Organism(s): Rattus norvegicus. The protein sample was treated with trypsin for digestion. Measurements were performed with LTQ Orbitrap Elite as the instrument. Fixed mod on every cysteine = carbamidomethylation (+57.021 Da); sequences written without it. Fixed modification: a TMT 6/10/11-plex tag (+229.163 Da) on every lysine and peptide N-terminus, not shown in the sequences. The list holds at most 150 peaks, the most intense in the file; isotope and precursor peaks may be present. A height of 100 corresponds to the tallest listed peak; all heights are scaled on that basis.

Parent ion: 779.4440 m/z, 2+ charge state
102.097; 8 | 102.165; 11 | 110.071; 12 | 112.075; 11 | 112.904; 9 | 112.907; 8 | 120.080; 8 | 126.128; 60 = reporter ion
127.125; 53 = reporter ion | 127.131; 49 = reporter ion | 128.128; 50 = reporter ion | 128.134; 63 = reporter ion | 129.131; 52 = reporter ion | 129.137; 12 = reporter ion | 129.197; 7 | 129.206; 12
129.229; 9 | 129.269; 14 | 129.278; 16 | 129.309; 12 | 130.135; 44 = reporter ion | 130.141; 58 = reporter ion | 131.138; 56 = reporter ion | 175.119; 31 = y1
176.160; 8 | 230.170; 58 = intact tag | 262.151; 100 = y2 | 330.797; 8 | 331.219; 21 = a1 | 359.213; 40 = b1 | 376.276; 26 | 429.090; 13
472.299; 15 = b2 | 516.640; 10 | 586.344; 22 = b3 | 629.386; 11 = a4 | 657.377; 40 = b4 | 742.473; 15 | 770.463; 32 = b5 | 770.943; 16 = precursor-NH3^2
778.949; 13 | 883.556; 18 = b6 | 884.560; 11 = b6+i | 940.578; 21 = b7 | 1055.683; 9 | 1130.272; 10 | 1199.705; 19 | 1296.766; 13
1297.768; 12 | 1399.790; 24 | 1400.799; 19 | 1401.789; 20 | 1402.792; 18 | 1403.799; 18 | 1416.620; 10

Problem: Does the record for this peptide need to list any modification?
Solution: No modifications to list.

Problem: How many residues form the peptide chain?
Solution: The peptide is 13 residues long.

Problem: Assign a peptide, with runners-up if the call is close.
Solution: ELNALIGLAGDSR (99%)

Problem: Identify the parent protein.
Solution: EF-hand calcium binding domain 14 (Efcab14, A0A8I5ZLM3), residues 6 to 18.